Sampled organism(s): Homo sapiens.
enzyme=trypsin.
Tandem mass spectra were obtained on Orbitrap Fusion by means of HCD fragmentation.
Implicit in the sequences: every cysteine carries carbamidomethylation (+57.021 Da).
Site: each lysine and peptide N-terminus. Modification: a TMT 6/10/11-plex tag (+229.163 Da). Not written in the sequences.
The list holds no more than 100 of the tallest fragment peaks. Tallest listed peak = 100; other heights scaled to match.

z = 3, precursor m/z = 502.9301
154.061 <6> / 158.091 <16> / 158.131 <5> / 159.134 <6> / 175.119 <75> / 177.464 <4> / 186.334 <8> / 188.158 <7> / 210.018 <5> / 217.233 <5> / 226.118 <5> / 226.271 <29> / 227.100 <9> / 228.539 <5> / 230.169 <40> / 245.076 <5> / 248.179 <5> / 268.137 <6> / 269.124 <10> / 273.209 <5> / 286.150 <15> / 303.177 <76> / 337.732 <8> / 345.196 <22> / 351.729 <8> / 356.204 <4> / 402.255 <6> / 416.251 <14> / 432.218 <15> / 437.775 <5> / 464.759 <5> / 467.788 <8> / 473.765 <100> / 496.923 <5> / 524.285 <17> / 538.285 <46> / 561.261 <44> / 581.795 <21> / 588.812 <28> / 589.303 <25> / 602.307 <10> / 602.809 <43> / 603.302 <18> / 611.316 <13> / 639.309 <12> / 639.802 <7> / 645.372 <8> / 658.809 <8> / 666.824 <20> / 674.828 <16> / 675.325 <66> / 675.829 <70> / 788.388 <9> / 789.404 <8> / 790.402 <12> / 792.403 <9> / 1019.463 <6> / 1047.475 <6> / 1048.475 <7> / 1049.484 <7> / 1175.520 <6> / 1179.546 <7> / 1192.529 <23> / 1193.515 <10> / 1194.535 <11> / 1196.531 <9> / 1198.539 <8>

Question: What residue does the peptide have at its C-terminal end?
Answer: R, arginine.

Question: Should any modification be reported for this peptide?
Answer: Yes, this peptide carries deamidation on Q3.

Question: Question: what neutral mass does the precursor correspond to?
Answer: 1505.768 Da, from (m/z − 1.00728) × 3.

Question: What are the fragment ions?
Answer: {"175.119": "y1 +R", "303.177": "y2 +Q", "432.218": "y3 +E", "561.261": "y4 +E", "581.795": "y7 2+ +KQ(+0.98)D", "345.196": "b1 +D", "351.729": "b2 2+ +K", "416.251": "b3 2+ +Q(+0.98)", "473.765": "b4 2+ +D", "538.285": "b5 2+ +E", "602.809": "b6 2+ +E", "158.091": "y1-NH3", "286.150": "y2-NH3", "464.759": "b4-H2O 2+", "496.923": "precursor-H2O 3+", "245.076": "int(Q(+0.98)D)", "230.169": "intact tag"}

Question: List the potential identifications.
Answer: DKQ(+0.98)DEEQR - confident

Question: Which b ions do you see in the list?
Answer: b1, b2, b3, b4, b5 and b6.

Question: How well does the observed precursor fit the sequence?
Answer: Referenced to the computed m/z of 502.9315, the error is -2.8 ppm.